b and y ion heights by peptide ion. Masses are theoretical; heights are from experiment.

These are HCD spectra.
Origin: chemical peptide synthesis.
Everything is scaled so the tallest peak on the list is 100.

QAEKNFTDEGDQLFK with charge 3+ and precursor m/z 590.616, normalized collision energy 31
147.113, 41 "y1"
200.103, 6 "b2"
294.181, 53 "y2"
407.265, 22 "y3"
535.324, 19 "y4"
571.283, 3 "b5"
650.351, 19 "y5"
707.372, 100 "y6"
718.352, 6 "b6"
721.352, 9 "y12^2"
785.873, 9 "y13^2"
819.400, 9 "b7"
821.391, 9 "y14^2"
836.415, 59 "y7"
934.427, 9 "b8"
951.442, 91 "y8"
1052.490, 28 "y9"
1199.558, 6 "y10"
1313.601, 3 "y11"

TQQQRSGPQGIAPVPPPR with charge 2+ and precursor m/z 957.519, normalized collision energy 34
175.119, 18 "y1"
230.114, 10 "b2"
272.172, 12 "y2"
358.172, 11 "b3"
369.224, 13 "y3"
466.277, 100 "y4"
534.763, 10 "b10^2"
642.332, 15 "b5"
662.398, 30 "y6"
714.907, 13 "y14^2"
733.436, 17 "y7"
1185.674, 17 "y12"
1252.639, 12 "b12"
1272.706, 30 "y13"
1448.760, 37 "b14"

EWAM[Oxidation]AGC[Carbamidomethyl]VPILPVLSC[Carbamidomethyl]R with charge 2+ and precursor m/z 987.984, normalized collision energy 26
175.119, 1 "y1"
387.166, 3 "b3"
422.182, 8 "y3"
534.202, 5 "b4"
535.266, 5 "y4"
605.239, 7 "b5"
662.260, 3 "b6"
731.387, 45 "y6"
794.904, 4 "y14^2"
822.291, 5 "b7"
844.471, 15 "y7"
921.359, 25 "b8"
1054.608, 100 "y9"
1131.496, 3 "b10"
1153.676, 11 "y10"
1244.580, 7 "b11"
1313.707, 6 "y11"
1370.728, 14 "y12"
1441.765, 7 "y13"

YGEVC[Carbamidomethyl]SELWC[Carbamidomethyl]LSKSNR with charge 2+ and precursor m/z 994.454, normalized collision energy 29
175.119, 14 "y1"
221.092, 21 "b2"
350.135, 100 "b3"
376.194, 43 "y3"
449.203, 14 "b4"
504.289, 29 "y4"
591.321, 57 "y5"
609.234, 14 "b5"
704.405, 36 "y6"
770.356, 36 "y12^2"
819.890, 43 "y13^2"
864.436, 93 "y7"
884.411, 21 "y14^2"
912.922, 21 "y15^2"
938.392, 14 "b8"
1050.515, 100 "y8"
1163.599, 64 "y9"
1284.502, 7 "b10"
1292.642, 21 "y10"
1379.674, 57 "y11"
1539.704, 86 "y12"

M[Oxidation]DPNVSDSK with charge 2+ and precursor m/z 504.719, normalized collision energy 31
147.113, 11 "y1"
234.145, 41 "y2"
263.070, 41 "b2"
349.172, 6 "y3"
360.122, 1 "b3"
373.688, 26 "y7^2"
436.204, 27 "y4"
474.165, 1 "b4"
535.272, 14 "y5"
573.234, 3 "b5"
649.315, 19 "y6"
746.368, 100 "y7"
861.395, 8 "y8"

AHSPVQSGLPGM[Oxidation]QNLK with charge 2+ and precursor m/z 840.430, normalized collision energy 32
147.113, 7 "y1"
209.103, 100 "b2"
260.197, 5 "y2"
296.135, 96 "b3"
374.240, 5 "y3"
492.257, 5 "b5"
502.298, 4 "y4"
620.315, 7 "b6"
692.866, 5 "y13^2"
706.355, 3 "y6"
707.347, 4 "b7"
736.382, 6 "y14^2"
803.408, 71 "y7"
877.453, 25 "b9"
916.492, 6 "y8"
973.514, 11 "y9"
974.505, 4 "b10"
1060.546, 19 "y10"
1188.604, 10 "y11"
1287.673, 4 "y12"
1384.725, 36 "y13"
1471.757, 17 "y14"

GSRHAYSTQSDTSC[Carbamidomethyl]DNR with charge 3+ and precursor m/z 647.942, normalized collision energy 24
255.133, 9 "b5^2"
289.162, 26 "y2"
336.664, 31 "b6^2"
376.653, 10 "y6^2"
380.180, 15 "b7^2"
404.189, 8 "y3"
430.704, 21 "b8^2"
438.221, 8 "b4"
477.683, 7 "y8^2"
494.733, 98 "b9^2"
509.258, 16 "b5"
538.249, 48 "b10^2"
541.712, 16 "y9^2"
564.219, 23 "y4"
592.236, 11 "y10^2"
595.763, 65 "b11^2"
635.752, 7 "y11^2"
646.287, 38 "b12^2"
651.252, 44 "y5"
672.321, 24 "b6"
689.803, 17 "b13^2"
717.284, 6 "y12^2"
752.299, 41 "y6"
759.353, 16 "b7"
827.332, 38 "b15^2"
860.401, 13 "b8"
867.326, 53 "y7"
884.353, 4 "b16^2"
954.358, 100 "y8"
988.460, 11 "b9"
1082.417, 21 "y9"
1183.464, 7 "y10"
1270.496, 12 "y11"

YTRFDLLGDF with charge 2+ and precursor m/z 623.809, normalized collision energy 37
166.086, 78 "y1"
265.118, 3 "b2"
281.113, 18 "y2"
338.135, 2 "y3"
342.161, 3 "b5^2"
421.219, 8 "b3"
568.288, 2 "b4"
683.315, 100 "b5"
796.399, 61 "b6"
909.483, 19 "b7"
966.504, 15 "b8"
982.499, 2 "y8"
1081.531, 30 "b9"
1083.547, 1 "y9"